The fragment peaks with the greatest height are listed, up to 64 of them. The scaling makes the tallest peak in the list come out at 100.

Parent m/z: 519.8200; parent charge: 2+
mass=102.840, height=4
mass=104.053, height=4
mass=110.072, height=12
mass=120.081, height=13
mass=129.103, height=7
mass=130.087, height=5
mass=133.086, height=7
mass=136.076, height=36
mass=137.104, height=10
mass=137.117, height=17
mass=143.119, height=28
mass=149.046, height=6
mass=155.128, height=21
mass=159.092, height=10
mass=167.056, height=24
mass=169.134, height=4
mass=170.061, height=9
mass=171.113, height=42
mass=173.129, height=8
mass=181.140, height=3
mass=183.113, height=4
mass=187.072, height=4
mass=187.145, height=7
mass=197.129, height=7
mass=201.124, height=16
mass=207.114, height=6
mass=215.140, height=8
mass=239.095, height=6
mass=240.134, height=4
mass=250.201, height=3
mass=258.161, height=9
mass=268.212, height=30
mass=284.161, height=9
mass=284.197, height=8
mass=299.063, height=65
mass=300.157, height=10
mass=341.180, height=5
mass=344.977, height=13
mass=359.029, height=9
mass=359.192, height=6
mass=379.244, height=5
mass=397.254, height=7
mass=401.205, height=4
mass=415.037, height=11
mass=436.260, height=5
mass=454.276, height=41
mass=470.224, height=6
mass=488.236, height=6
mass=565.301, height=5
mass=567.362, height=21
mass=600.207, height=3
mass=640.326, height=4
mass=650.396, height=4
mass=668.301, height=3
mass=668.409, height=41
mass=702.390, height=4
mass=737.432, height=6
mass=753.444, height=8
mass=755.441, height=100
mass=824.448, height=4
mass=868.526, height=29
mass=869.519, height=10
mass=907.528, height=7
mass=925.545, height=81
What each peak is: 137.117 = y1-H2O | 143.119 = a2 | 155.128 = y1 | 171.113 = b2 | 173.129 = internal LS-CO | 183.113 = internal LS-H2O | 187.072 = internal GE | 187.145 = internal TL-CO | 197.129 = internal TL-H2O | 201.124 = internal LS | 215.140 = internal TL | 250.201 = y2-H2O | 268.212 = y2 | 284.197 = b3 | 300.157 = internal LGE | 359.192 = internal GLST | 379.244 = y3-H2O | 397.254 = y3 | 401.205 = internal TLGE | 454.276 = y4 | 567.362 = y5 | 650.396 = y6-H2O | 668.409 = y6 | 737.432 = y7-H2O | 755.441 = y7 | 868.526 = y8 | 907.528 = y9-H2O | 925.545 = y9
Candidates: {"LGLSTLGELK(+8)": "99%"}
Chemical formula: C40[13C]6H83N9[15N]2O15
Theoretical neutral mass: 1037.6212 Da
Precursor error: +4.1 ppm
Intensity explained: 62%
Cleavages seen: 9 of 9
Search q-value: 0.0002
Protein: Tumor protein D54 (TPD52L2, O43399)
Protein positions: 81-90
Species: Homo sapiens
Stretches of unproven order: none

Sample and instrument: organism=Homo sapiens. Conditions of this sample: strain: SNU-16; material: cells; health: stomach cancer; fraction: fraction 6. The enzyme used for digestion was trypsin. The spectra come from Q Exactive, and fragmentation was by HCD.